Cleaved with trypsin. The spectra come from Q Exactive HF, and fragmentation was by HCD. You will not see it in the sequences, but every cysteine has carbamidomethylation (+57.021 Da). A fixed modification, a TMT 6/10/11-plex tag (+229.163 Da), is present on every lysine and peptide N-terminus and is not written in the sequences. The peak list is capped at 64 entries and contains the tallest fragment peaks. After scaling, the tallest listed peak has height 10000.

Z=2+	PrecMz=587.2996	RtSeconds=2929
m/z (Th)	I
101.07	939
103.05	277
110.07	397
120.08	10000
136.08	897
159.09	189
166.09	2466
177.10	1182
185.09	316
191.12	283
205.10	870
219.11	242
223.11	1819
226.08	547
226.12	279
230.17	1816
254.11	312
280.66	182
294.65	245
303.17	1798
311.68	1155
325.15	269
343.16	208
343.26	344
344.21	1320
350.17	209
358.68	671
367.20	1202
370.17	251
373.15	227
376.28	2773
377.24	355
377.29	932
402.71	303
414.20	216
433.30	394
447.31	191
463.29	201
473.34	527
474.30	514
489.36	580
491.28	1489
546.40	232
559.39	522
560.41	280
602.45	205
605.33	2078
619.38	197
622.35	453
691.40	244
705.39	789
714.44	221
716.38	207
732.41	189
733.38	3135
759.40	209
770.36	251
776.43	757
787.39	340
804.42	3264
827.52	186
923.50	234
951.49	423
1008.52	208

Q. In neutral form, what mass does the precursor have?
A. Applying (m/z − 1.00728) × 2 yields 1172.585 Da.

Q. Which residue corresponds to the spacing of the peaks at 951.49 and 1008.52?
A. The match is glycine (G): gap 57.03, residue mass 57.02.

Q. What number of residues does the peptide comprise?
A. Length: 8 residues.

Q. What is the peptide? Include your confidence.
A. NFNQAFGF [near certain, 99%]

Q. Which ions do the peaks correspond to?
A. immonium Q (101.07), immonium F (120.08), y(1) (166.09), internal AF-CO (191.12), y(2)-H2O (205.10), internal AF (219.11), y(2) (223.11), whole tag (230.17), b(1) (344.21), y(3) (370.17), a(2) (463.29), b(2) (491.28), b(3) (605.33), a(4) (705.39), b(4) (733.38), a(5) (776.43), b(5)-NH3 (787.39), b(5) (804.42), a(6) (923.50), b(6) (951.49), b(7) (1008.52)

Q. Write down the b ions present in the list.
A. b1, b2, b3, b4, b5, b6 and b7.